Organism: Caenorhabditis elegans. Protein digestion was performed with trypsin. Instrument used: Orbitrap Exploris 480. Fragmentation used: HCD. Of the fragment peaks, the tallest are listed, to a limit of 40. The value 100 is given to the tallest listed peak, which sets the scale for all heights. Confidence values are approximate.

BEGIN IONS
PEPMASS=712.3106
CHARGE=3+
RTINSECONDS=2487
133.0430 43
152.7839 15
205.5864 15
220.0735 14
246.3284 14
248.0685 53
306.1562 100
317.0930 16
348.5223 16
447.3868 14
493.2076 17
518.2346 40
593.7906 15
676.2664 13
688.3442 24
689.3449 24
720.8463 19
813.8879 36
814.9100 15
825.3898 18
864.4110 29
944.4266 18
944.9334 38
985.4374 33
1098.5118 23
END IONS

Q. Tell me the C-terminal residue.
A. R (arginine).

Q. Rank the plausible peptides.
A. SC[Carbamidomethyl]C[Carbamidomethyl]TSVNEVIC[Carbamidomethyl]HGIPDMR, 0.99

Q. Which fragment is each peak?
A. 133.04: imm. C(cam), 220.07: a2, 248.07: b2, 306.16: y2, 518.23: y4, 688.34: y6, 720.85: y12 2+, 813.89: y14 2+, 825.39: y7, 864.41: y15 2+, 944.43: y16 2+, 944.93: y16 2+ isotope, 985.44: y8, 1098.51: y9

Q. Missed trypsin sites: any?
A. None present.

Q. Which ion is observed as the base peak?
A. Assignment for m/z 306.1562: y2, i.e. the last 2 residues (MR), charge 1+.